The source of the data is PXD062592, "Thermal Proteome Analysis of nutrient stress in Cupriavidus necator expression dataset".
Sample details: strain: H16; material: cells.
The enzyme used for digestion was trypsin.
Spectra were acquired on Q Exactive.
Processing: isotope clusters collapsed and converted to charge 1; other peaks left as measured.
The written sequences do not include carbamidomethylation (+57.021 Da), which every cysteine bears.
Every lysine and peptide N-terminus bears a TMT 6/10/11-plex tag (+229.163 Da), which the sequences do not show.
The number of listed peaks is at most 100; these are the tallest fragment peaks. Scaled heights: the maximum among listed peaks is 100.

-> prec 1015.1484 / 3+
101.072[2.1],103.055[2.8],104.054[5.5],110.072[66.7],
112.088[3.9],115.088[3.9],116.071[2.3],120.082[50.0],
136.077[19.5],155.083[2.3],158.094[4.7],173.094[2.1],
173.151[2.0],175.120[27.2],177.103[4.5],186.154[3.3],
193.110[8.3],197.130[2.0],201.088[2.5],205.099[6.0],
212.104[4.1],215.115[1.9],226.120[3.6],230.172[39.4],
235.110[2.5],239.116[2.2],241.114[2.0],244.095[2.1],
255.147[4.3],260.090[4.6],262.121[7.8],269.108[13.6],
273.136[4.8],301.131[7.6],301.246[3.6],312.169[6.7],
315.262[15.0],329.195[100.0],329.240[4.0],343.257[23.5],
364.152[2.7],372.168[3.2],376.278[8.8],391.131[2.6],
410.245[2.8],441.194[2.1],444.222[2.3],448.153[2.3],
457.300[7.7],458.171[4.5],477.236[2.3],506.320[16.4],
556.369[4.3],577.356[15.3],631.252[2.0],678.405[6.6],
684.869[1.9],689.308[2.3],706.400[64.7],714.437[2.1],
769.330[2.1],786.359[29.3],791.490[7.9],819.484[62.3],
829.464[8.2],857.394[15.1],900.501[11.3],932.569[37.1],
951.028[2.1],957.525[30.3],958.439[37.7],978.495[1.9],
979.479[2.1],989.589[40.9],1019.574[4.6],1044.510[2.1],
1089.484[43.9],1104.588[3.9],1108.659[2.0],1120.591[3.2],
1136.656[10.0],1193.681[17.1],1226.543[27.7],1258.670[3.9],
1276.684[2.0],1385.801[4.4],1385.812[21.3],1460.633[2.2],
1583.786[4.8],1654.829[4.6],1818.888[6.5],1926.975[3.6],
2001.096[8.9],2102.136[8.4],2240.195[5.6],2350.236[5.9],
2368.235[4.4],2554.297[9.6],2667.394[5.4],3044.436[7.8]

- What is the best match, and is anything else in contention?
  IYAELIGFGMSGDAYHMTAPNMDGPR (prob. 99%)

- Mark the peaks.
  * 329.20 = y3
* 110.07 = Imm-H
* 706.40 = b4
* 819.48 = b5
* 120.08 = Imm-F
* 1089.48 = y10
* 989.59 = b7
* 230.17 = intact tag
* 958.44 = y9
* 932.57 = b6
* 786.36 = y7
* 1226.54 = y11
* 175.12 = y1
* 343.26 = b1
* 136.08 = Imm-Y
* 1193.68 = b9
* 506.32 = b2
* 577.36 = b3
* 857.39 = y8
* 315.26 = a1
* 269.11 = internal-HM
* 1136.66 = b8
* 791.49 = a5
* 262.12 = internal-GFG
* 301.13 = internal-YH
* 312.17 = y3-NH3
* 678.41 = a4
* 205.10 = internal-GF
* 104.05 = Imm-M
* 273.14 = internal-YH-CO
* 1583.79 = b13
* 158.09 = y1-NH3
* 1654.83 = b14
* 260.09 = internal-SGD
* 458.17 = internal-PNMD
* 177.10 = internal-GF-CO
* 255.15 = y2-NH3
* 212.10 = internal-PN
* 112.09 = Imm-R-NH3
* 372.17 = internal-AYH
* 364.15 = internal-YAE
* 391.13 = internal-MSGD
* 201.09 = internal-AE
* 235.11 = internal-YA
* 477.24 = internal-YAEL
* 689.31 = y6
* 444.22 = y4
* 155.08 = internal-GP
* 1460.63 = y13
* 769.33 = y7-NH3
* 244.10 = internal-GDA
* 173.09 = internal-TA
* 441.19 = internal-HMTA
* 241.11 = internal-HM-CO
* 1108.66 = a8

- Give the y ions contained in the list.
  y1, y3, y4, y6, y7, y8, y9, y10, y11 and y13.

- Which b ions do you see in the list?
  b1, b2, b3, b4, b5, b6, b7, b8, b9, b13 and b14.

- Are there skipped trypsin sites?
  It has none.

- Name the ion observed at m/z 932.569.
  The ion observed at m/z 932.569 is b6. It represents the first 6 residues (IYAELI), charge 1+.